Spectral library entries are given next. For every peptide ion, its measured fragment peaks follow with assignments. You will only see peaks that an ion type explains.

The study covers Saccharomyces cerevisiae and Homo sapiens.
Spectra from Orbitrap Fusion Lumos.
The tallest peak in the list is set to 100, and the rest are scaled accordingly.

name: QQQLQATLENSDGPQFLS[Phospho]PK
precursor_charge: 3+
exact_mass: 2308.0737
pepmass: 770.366
Mz: [202.082, 215.138, 240.097, 243.133, 244.165, 257.123, 313.186, 368.156, 385.183, 411.163, 426.272, 448.715, 481.239, 524.248, 573.340, 608.312, 626.324, 671.316, 680.330, 697.358, 780.396, 798.403, 855.470, 893.474, 896.424, 953.446, 970.501, 1040.534, 1057.529, 1068.473, 1155.504, 1171.564, 1252.520, 1269.547, 1381.570]
I: [21, 32, 19, 30, 40, 18, 31, 70, 18, 50, 25, 24, 33, 26, 25, 33, 23, 36, 27, 32, 54, 19, 47, 19, 44, 100, 31, 18, 20, 46, 48, 41, 17, 56, 21]
ann: ["int. NS", "int. TL", "b2-NH3", "int. LE", "y2", "b2", "y3-H3PO4", "b3-NH3", "b3", "y3", "y4-H3PO4", "y7(2+)", "b4-NH3", "y4", "y5-H3PO4", "b5-H2O", "b5", "y5", "b6-NH3", "b6", "b7-H2O", "b7", "y8-H3PO4", "b8-H2O", "y7", "y8", "y9-H3PO4", "b9", "y10-H3PO4", "y9", "y10", "y11-H3PO4", "y11-NH3", "y11", "y12-NH3"]
ID confidence: very strong

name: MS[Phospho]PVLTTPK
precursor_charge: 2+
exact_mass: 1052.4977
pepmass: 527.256
Mz: [104.053, 129.102, 147.113, 199.108, 201.069, 244.166, 299.047, 345.213, 378.237, 412.748, 429.235, 446.262, 478.268, 512.308, 559.347, 658.416, 712.370, 755.466, 824.489]
I: [56, 13, 4, 4, 19, 34, 20, 6, 24, 10, 8, 18, 100, 5, 43, 27, 8, 47, 8]
ann: ["M immonium", "y1-H2O", "y1", "int. TP", "b2-H3PO4", "y2", "b2", "y3", "y7(2+)", "y8-H3PO4(2+)", "y4-NH3", "y4", "precursor-H3PO4(2+)", "int. PVLTT", "y5", "y6", "b7-H3PO4", "y7", "y8-H3PO4"]
ID confidence: very strong

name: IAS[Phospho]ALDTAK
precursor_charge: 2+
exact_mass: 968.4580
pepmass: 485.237
Mz: [129.102, 147.112, 157.133, 185.128, 254.150, 319.197, 379.705, 434.222, 436.245, 547.307, 618.343, 687.365, 758.401, 785.344, 856.377]
I: [15, 8, 27, 24, 6, 13, 27, 17, 9, 11, 9, 57, 100, 13, 9]
ann: ["y1-H2O", "y1", "a2", "b2", "b3-H3PO4", "y3", "y8-H3PO4(2+)", "y4", "precursor-H3PO4(2+)", "y5", "y6", "y7-H3PO4", "y8-H3PO4", "y7", "y8"]
ID confidence: very strong

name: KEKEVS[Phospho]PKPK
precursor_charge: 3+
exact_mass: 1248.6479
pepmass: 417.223
Mz: [129.102, 130.086, 147.113, 226.155, 235.160, 240.134, 241.118, 244.166, 258.145, 269.671, 319.205, 342.191, 369.178, 372.260, 384.564, 387.188, 411.549, 447.774, 451.303, 454.764, 469.313, 496.762, 497.269, 498.255, 503.290, 512.295, 538.335, 637.402, 683.369, 766.443, 780.423, 908.520]
I: [100, 7, 14, 45, 15, 29, 8, 57, 8, 8, 5, 4, 6, 9, 40, 8, 15, 9, 6, 15, 25, 4, 6, 5, 39, 31, 12, 11, 5, 22, 14, 4]
ann: ["y1-H2O", "y1-NH3", "y1", "y2-H2O", "y4(2+)", "b2-H2O", "b2-NH3", "y2", "b2", "y5-H3PO4(2+)", "y6-H3PO4(2+)", "b6-H3PO4(2+)", "int. EKE-H2O", "y3", "precursor-H3PO4(3+)", "int. EKE", "precursor-NH3(3+)", "y8-H3PO4(2+)", "y4-H2O", "b8-H3PO4(2+)", "y4", "y8(2+)", "b4-H2O", "b4-NH3", "b9-H3PO4(2+)", "y9-H3PO4(2+)", "y5-H3PO4", "y6-H3PO4", "b6-H3PO4", "y7-H3PO4", "b7-H3PO4", "b8-H3PO4"]
ID confidence: very strong